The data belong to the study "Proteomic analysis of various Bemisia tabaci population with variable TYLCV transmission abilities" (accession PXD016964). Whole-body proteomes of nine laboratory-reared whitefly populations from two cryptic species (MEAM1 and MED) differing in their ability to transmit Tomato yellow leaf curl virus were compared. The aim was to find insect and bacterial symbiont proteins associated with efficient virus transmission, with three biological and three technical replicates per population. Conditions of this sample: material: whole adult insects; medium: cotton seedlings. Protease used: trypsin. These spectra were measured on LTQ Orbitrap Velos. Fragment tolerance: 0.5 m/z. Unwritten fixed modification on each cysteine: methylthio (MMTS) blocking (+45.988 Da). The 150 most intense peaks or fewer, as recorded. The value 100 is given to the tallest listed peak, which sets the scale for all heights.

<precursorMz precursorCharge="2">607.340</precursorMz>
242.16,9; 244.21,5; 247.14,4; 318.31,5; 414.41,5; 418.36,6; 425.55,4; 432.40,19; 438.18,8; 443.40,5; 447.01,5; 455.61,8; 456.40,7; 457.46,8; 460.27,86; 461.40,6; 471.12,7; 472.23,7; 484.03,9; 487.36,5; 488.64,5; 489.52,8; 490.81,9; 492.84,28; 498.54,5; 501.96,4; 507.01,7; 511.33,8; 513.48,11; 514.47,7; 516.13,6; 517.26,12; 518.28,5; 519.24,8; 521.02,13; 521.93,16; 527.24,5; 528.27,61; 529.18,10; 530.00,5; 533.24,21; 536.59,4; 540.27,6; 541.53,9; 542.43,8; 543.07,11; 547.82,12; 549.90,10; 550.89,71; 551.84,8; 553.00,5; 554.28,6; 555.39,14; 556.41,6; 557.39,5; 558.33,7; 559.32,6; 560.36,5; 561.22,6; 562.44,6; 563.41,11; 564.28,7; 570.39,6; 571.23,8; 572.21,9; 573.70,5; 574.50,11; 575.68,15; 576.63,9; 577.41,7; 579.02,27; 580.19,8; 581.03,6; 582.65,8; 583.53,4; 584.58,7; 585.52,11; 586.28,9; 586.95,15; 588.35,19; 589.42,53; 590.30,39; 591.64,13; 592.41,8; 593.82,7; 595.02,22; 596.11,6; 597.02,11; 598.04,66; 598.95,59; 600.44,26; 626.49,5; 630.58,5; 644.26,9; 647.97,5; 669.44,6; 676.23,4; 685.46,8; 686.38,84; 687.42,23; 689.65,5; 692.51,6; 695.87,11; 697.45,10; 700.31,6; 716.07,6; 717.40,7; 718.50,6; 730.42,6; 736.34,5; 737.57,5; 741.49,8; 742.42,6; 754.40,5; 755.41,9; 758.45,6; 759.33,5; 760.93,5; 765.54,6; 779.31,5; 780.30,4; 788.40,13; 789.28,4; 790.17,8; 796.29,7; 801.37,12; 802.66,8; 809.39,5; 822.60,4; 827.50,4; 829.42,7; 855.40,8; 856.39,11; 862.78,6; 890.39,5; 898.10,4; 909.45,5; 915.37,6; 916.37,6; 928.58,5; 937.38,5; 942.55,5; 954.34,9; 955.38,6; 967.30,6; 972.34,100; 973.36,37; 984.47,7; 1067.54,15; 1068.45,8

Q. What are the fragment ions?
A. {"460.27": "y4", "589.42": "y5", "686.38": "y6", "801.37": "y7", "972.34": "y9", "550.89": "y10²⁺", "242.16": "b2", "528.27": "b5", "754.40": "b7", "1067.54": "b10", "736.34": "b7-H2O", "598.04": "prec-H2O²⁺", "461.40": "y4 13C", "529.18": "b5 13C", "687.42": "y6 13C", "973.36": "y9 13C", "1068.45": "b10 13C"}

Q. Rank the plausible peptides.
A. IKGNDPESILK (99%)

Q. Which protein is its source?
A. LDLR chaperone boca (BEMITA_LOCUS12980, A0A9P0AMV1), residues 78 to 88.

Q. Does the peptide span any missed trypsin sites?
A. missed=1; after K2.

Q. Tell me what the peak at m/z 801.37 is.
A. Assignment for m/z 801.37: y7, i.e. the last 7 residues (DPESILK), charge 1+.

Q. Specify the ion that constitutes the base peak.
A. The signal at m/z 972.34 corresponds to y9, namely the last 9 residues (GNDPESILK), charge 1+.